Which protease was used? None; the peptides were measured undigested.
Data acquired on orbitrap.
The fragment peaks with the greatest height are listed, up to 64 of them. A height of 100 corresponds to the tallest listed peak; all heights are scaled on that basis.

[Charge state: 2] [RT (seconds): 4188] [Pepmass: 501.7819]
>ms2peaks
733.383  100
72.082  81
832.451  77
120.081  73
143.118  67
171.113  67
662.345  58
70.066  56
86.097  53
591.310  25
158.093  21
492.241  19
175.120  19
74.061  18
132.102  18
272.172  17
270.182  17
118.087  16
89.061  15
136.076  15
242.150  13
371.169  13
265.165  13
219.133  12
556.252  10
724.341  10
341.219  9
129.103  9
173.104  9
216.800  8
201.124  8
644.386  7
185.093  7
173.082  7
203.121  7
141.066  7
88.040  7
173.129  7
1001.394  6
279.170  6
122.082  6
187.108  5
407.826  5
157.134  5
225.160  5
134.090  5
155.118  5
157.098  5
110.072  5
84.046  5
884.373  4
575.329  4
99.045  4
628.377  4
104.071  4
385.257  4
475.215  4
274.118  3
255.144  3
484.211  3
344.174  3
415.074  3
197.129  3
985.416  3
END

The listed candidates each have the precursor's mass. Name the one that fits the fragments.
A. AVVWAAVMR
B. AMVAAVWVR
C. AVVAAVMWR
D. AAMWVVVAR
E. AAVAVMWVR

Pick C, AVVAAVMWR.

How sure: 0.99
Assignments: imm V (72.082) | a2 (143.118) | y1-NH3 (158.093) | b2 (171.113) | y1 (175.120) | internal VAA (242.150) | b3 (270.182) | b4 (341.219) | y2-NH3 (344.174) | y3-NH3 (475.215) | y3 (492.241) | y4 (591.310) | y5 (662.345) | y6 (733.383) | y7 (832.451)